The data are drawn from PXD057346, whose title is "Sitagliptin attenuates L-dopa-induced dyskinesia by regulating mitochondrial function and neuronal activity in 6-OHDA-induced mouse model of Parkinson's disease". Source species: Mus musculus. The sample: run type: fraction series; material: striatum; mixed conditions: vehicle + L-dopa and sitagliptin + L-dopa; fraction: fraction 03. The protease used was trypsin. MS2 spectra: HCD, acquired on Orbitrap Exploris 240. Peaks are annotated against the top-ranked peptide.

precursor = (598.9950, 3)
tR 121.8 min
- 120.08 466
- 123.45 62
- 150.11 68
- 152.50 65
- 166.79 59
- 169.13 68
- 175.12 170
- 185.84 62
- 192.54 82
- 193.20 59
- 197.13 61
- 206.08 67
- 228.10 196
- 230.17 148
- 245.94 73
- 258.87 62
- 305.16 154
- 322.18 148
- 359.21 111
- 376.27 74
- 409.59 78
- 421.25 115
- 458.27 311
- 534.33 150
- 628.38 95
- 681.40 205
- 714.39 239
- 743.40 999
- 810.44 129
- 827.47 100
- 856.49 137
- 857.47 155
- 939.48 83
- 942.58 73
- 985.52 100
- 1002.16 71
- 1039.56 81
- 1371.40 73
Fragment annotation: y1+ +R (175.12) | y2+ +F (322.18) | y3+ +V (421.25) | y4+ +L (534.33) | y5+ +F (681.40) | y6+ +E (810.44) | y7+ +E (939.48) | b1+ +(tmt)-E (359.21) | b2+ +V (458.27) | b4+ +LG (628.38) | b5+ +D (743.40) | b6+ +L (856.49) | b7+ +E (985.52) | y2-NH3+ (305.16) | F immonium (120.08) | intact tag (230.17)
Proposed sequence: (tmt)-EVLGDLEEFLVFR
Confidence: 0.90
Modified residues: a TMT 6/10/11-plex tag on the N-terminus
Elemental formula: C81[13C]4H132N17[15N]O24
Theoretical neutral mass: 1793.9766 Da
Precursor mass error: -7.5 ppm
Intensity explained: 65%
Backbone bonds with an ion: 11 of 12
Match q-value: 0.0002
Species: Mus musculus